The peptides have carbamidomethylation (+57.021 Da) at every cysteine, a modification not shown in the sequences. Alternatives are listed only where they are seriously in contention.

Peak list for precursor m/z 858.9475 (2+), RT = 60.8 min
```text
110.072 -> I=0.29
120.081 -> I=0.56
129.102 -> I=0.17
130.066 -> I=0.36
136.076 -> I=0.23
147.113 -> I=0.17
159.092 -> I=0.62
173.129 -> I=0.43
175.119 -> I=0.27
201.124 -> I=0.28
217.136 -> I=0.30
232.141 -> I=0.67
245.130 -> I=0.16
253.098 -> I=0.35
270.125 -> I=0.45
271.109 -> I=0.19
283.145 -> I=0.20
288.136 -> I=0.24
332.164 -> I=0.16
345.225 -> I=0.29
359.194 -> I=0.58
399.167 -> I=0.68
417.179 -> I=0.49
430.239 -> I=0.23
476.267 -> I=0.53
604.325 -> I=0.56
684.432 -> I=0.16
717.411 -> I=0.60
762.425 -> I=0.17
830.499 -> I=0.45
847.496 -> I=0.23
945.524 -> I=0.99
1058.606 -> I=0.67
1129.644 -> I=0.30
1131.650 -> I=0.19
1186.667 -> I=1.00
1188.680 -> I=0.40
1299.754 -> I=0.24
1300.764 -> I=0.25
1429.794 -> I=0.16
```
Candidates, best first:
1) WTELGALDILQMLGR selected as M+1 | strong
Theoretical neutral mass: 1714.9076 Da
Share of listed intensity explained: 61%
Bond coverage: 13 of 14
Protein: U5 small nuclear ribonucleoprotein 200 kDa helicase (SNRNP200, O75643)
Position in protein: 841-855
Observed mass: 1715.880 Da (M+1 peak)
Order not fixed by the main ion series: W1-T2
Assigned peaks:
- Imm-W, 159.092
- y1, 175.119
- y2, 232.141
- b2-H2O, 270.125
- b2, 288.136
- y3, 345.225
- b3-H2O, 399.167
- b3, 417.179
- y4, 476.267
- y5, 604.325
- y6, 717.411
- y7, 830.499
- y8, 945.524
- y9, 1058.606
- y10, 1129.644
- y11, 1186.667
- y12, 1299.754
- y12 iso1, 1300.764

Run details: The material is from Homo sapiens. The protein sample was treated with trypsin for digestion. Fragmentation by HCD.